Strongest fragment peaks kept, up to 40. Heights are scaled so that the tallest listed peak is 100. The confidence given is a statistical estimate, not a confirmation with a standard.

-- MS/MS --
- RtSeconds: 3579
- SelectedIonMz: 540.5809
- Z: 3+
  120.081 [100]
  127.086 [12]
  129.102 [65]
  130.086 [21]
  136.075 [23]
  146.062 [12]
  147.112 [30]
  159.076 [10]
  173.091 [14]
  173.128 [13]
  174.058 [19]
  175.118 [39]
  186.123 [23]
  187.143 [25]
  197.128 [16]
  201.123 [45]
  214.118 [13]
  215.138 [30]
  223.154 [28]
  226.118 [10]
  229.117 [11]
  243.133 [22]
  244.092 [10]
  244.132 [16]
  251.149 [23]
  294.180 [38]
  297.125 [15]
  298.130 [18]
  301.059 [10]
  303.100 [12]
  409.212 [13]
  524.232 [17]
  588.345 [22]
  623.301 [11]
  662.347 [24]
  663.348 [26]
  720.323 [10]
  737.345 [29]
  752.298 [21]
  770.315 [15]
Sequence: HIN(+0.98)MDGTINVDDFK
Match probability: 0.90
Formula: C69H106N18O25S
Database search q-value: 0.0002
Source protein: U5 small nuclear ribonucleoprotein 200 kDa helicase (Snrnp200, Q6P4T2)
Order not fixed by the main ion series: H1-I2, N3-T7
Peak annotations: 120.08 (Imm-F); 129.10 (y_1-H2O); 130.09 (y_1-NH3); 147.11 (y_1); 223.15 (a_2); 251.15 (b_2); 294.18 (y_2); 409.21 (y_3); 524.23 (y_4); 623.30 (y_5); 720.32 (y_6-NH3); 737.35 (y_6); 752.30 (b_7-H2O); 770.32 (b_7)

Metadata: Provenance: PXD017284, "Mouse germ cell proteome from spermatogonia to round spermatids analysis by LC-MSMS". The sample material stems from Mus musculus. Recorded for this sample: material: male germ cells; fraction: fraction 1. The proteins had been digested by trypsin. Peptides were fragmented with HCD and the spectra were recorded on Q Exactive HF.